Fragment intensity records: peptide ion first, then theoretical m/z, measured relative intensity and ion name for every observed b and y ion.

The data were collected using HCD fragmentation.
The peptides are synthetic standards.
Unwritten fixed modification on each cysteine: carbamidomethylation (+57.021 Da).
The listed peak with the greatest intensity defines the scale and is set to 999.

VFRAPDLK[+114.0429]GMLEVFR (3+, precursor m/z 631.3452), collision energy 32
1098.605/10 b9
1093.582/50 y8
1041.584/40 b8
896.980/110 y14++
851.444/999 y7
823.446/70 y13++
799.446/250 b7
794.423/170 y6
709.877/20 y11++
686.362/450 b6
671.869/10 b11++
663.382/300 y5
615.327/10 b10++
603.837/30 y9++
571.335/10 b5
550.298/220 y4
549.806/20 b9++
547.295/90 y8++
521.296/90 b8++
474.282/50 b4
421.256/90 y3
403.245/50 b3
343.685/20 b6++
322.187/40 y2
247.144/10 b2
175.119/70 y1

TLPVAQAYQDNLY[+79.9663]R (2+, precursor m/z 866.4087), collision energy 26
1517.678/50 y12
1321.557/110 y10
1250.520/20 y9
1122.462/120 y8
1051.424/110 y7
888.361/20 y6
815.885/10 y13++
760.303/20 y5
759.343/999 y12++
681.393/20 b7
661.282/20 y10++
645.276/50 y4
418.149/20 y2
215.139/40 b2
175.119/10 y1

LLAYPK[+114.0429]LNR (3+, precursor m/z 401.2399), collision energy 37
975.537/30 y7
904.500/70 y6
741.437/999 y5
644.384/370 y4
452.754/30 y6++
402.246/490 y3
371.222/709 y5++
298.213/100 b3
289.162/140 y2
227.175/340 b2
175.119/460 y1

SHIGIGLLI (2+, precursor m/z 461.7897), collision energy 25
791.477/430 b8
678.393/999 b7
565.309/230 b6
508.288/60 b5
395.204/60 b4
339.700/70 b7++
338.182/40 b3
245.186/460 y2
225.098/50 b2
132.102/440 y1

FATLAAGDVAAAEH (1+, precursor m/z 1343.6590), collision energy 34
1125.553/50 y12
1024.506/50 y11
988.510/50 b11
917.473/80 b10
911.422/110 y10
846.436/160 b9
840.385/240 y9
769.348/260 y8
747.367/410 b8
712.326/130 y7
597.299/340 y6
575.319/190 b6
504.282/260 b5
498.231/659 y5
433.245/120 b4
427.194/589 y4
356.156/480 y3
320.160/470 b3
285.119/400 y2
219.113/210 b2
156.077/999 y1

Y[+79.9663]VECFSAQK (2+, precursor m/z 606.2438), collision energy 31
968.451/70 y8
869.382/999 y7
740.340/529 y6
632.179/30 b4
580.309/320 y5
484.729/10 y8++
472.148/80 b3
435.195/10 y7++
433.241/290 y4
346.208/140 y3
343.105/290 b2
275.171/110 y2
147.113/140 y1